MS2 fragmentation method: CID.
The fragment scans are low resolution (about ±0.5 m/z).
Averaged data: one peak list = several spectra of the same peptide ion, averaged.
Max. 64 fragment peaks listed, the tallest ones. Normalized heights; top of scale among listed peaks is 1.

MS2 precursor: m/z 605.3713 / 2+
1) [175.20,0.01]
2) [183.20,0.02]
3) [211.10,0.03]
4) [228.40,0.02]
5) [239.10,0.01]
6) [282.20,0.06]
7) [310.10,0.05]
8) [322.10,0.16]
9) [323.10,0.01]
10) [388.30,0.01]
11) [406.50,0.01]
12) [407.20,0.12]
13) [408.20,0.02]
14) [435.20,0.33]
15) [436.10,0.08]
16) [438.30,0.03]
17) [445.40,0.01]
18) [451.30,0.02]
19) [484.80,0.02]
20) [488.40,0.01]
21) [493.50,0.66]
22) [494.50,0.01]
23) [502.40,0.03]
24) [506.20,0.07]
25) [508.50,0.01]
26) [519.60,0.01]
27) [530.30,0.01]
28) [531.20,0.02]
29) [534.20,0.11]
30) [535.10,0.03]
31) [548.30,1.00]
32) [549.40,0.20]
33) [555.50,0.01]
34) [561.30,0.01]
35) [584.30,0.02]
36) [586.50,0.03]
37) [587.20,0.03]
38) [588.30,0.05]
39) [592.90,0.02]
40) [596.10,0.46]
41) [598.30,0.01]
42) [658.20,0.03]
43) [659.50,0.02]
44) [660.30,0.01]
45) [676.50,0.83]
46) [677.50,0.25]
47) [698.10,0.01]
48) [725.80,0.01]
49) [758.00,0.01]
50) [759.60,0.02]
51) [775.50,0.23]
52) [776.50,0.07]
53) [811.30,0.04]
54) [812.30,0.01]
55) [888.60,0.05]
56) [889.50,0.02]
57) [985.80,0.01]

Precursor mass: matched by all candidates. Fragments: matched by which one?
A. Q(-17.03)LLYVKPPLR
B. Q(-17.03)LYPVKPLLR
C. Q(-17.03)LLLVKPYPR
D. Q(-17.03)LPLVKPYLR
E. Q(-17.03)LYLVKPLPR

Select D (Q(-17.03)LPLVKPYLR).

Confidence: very high
Peak identities: b3 at 322.10, a4 at 407.20, b4 at 435.20, b4+i at 436.10, y8²⁺ at 493.50, y4-NH3 at 531.20, b5 at 534.20, b5+i at 535.10, y4 at 548.30, y4+i at 549.40, precursor-H2O²⁺ at 596.10, y5-NH3 at 659.50, y5 at 676.50, y5+i at 677.50, y6 at 775.50, y6+i at 776.50, y7 at 888.60, y7+i at 889.50